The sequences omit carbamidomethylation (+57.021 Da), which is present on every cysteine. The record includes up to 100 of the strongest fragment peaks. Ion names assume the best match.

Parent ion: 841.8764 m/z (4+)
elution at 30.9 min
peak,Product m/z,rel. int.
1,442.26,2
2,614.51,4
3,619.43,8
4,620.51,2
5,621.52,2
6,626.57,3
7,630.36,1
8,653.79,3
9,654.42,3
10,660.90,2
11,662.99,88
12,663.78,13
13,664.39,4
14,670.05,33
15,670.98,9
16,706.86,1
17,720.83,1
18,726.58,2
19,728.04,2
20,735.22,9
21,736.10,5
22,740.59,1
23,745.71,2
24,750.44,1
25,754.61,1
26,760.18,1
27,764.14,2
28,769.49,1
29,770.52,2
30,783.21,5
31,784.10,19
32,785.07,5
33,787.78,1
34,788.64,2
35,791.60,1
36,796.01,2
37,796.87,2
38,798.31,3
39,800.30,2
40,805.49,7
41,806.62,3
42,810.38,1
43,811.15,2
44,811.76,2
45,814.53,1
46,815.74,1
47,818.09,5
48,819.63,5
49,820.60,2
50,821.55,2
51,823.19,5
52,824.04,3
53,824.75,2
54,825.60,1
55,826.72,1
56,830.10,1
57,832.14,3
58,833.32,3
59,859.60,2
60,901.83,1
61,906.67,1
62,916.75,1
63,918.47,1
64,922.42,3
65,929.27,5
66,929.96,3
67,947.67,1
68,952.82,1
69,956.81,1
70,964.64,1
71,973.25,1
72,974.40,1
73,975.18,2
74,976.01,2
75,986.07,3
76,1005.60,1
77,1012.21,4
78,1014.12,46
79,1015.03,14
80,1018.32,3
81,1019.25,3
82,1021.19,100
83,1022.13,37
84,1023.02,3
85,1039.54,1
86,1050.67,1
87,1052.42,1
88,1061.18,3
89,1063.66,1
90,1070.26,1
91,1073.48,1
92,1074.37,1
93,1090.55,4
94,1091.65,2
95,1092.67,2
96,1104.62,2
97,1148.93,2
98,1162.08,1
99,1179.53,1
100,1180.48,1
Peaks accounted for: nothing assigned
Possible identities: unknown
Neutral mass: 3363.476 Da

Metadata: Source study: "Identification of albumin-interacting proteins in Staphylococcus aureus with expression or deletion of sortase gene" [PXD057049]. Origin (species): Staphylococcus aureus. The sample: genotype: srtA deletion; treatment: albumin bait; extract: albumin pull-down. Proteolysis: trypsin. The instrument was LTQ Orbitrap Elite, and the fragmentation method was CID. Fragments were measured at unit resolution, so match them within 0.5 m/z.